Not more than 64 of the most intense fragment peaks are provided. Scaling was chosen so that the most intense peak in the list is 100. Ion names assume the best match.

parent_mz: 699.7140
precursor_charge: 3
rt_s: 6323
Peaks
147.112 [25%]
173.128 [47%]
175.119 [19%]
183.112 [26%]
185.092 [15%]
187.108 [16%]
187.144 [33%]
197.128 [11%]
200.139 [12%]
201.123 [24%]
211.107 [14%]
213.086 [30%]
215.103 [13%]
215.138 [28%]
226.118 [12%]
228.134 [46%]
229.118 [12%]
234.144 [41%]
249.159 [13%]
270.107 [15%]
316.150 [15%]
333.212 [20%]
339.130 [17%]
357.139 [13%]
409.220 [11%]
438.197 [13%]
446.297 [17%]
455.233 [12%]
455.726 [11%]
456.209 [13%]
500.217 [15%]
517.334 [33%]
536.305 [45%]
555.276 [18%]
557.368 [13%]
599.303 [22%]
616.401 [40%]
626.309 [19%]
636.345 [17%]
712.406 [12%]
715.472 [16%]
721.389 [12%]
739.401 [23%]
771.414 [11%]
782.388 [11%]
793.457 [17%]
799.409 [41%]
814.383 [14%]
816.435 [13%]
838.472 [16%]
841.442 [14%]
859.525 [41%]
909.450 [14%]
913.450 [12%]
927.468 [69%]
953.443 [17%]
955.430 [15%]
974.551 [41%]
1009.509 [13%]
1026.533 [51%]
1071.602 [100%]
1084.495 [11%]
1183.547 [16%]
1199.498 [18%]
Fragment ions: 147.112: y1, 234.144: y2, 333.212: y3, 446.297: y4, 517.334: y5, 616.401: y6, 715.472: y7, 859.525: y9, 974.551: y10, 1071.602: y11, 536.305: y11²⁺, 228.134: b2, 636.345: b6, 799.409: b7, 927.468: b8, 1026.533: b9, 215.138: y4-NH3²⁺, 211.107: b2-NH3, 782.388: b7-NH3, 909.450: b8-H2O, 455.233: b8-H2O²⁺, 455.726: b8-NH3²⁺, 1009.509: b9-NH3, 200.139: a2, 771.414: a7, 173.128: internal TV-CO, 183.112: internal TV-H2O, 185.092: internal PD-CO, 187.108: internal SV, 197.128: internal VP, 201.123: internal TV, 213.086: internal PD, 270.107: internal PDG, 357.139: internal PDGS, 409.220: internal TVAH, 456.209: internal PDGSV, 555.276: internal PDGSVV
Top candidate: LNTVAHYQVPDGSVVALVSK
Est. probability: 0.99
Modified residues: none; Calculated monoisotopic mass: 2096.1266 Da; Precursor error: -3.1 ppm; Explained intensity: 70%; Bonds covered: 14 of 19; Protein match: Plexin-A4 (Plxna4, Q80UG2)

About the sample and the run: The sample was obtained from Mus musculus. Experimental condition: material: whole brain; genotype: microglia-specific Grb2 knockout (Cx3cr1-Cre Grb2 fl/fl); health: hydrocephalus. Proteins were digested with trypsin. Note that the data were acquired on Q Exactive Plus with HCD fragmentation.